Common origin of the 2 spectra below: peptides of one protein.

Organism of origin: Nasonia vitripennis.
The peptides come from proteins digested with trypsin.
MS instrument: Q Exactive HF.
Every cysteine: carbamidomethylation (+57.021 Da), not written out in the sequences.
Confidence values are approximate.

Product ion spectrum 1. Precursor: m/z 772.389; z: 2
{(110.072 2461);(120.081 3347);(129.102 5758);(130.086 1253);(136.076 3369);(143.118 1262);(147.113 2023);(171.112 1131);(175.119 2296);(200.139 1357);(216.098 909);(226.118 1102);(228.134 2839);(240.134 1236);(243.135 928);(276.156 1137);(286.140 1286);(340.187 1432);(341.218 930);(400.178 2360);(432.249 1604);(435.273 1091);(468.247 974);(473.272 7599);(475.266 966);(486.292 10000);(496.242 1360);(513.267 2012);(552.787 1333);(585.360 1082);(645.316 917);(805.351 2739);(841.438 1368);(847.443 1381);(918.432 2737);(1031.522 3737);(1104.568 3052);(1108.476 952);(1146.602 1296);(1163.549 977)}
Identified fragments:
  147.113 y1+
  473.272 y5+
  645.316 y7+
  805.351 y8+
  918.432 y9+
  1031.522 y10+
  286.140 b3+
  400.178 b4+
  513.267 b5+
  129.102 y1-H2O+
  130.086 y1-NH3+
  200.139 y2-H2O+
  496.242 b5-NH3+
  341.218 INI internal
Likeliest peptide: GDINILICGDPGTAK, probability 99%

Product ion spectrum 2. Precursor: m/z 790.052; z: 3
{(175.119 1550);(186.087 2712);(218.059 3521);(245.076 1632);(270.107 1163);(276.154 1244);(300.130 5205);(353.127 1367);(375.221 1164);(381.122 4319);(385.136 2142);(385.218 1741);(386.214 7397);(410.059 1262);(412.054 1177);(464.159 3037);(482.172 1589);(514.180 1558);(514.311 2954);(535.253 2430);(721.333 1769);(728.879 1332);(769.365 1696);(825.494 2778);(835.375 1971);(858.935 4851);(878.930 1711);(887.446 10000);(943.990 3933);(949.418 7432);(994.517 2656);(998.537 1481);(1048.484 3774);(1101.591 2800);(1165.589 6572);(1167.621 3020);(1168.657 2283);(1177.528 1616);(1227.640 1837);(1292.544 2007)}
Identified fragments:
  175.119 y1+
  386.214 y3+
  514.311 y4+
  998.537 y8+
  1227.640 y10+
  728.879 y12++
  858.935 y14++
  887.446 y15++
  943.990 y16++
  994.517 y17++
  218.059 b2+
  381.122 b3+
  482.172 b4+
  878.930 y15-NH3++
  464.159 b4-H2O+
  353.127 a3+
Likeliest peptide: CGYTLGPYTQTQNQEIKPNR, probability 99%
Another precursor seems to contribute: ESADEVNNWCVEK, 2+, precursor 790.34. Ions: y2+ 276.154, y3+ 375.221, y4+ 535.253, y5+ 721.333, y6+ 835.375, y7+ 949.418, y8+ 1048.484, y9+ 1177.528

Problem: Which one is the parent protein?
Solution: DNA replication licensing factor MCM2 (A0A7M7LQN2).

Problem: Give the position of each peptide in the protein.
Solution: CGYTLGPYTQTQNQEIKPNR (303-322), GDINILICGDPGTAK (486-500).

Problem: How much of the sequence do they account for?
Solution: They account for 35 of the protein's 879 residues (4%).